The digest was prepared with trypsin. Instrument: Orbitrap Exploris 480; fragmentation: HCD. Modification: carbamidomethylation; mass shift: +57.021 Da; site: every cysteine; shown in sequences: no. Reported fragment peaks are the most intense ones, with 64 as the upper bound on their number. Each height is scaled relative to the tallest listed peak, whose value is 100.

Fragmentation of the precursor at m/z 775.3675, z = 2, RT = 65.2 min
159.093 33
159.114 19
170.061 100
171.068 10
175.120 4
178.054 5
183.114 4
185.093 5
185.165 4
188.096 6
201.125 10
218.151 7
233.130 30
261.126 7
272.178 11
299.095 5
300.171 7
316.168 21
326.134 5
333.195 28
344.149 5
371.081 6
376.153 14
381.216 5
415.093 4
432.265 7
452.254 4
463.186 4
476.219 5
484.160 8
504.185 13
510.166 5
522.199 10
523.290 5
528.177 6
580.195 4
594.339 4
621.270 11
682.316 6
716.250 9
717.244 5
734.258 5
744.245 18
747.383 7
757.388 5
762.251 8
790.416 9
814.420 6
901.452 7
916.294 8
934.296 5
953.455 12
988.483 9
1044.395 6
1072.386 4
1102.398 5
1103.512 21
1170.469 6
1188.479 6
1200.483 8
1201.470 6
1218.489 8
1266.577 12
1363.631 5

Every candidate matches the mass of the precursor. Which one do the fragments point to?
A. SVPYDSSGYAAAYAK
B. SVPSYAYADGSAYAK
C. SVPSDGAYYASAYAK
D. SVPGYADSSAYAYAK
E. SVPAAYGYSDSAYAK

Option A.

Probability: 99%
Fragment annotation: 159.114 -> a2 | 201.125 -> y2-17 | 218.151 -> y2 | 381.216 -> y3 | 452.254 -> y4 | 523.290 -> y5 | 594.339 -> y6 | 682.316 -> y13^2+ | 757.388 -> y7 | 814.420 -> y8 | 901.452 -> y9 | 988.483 -> y10 | 1103.512 -> y11 | 1266.577 -> y12 | 1363.631 -> y13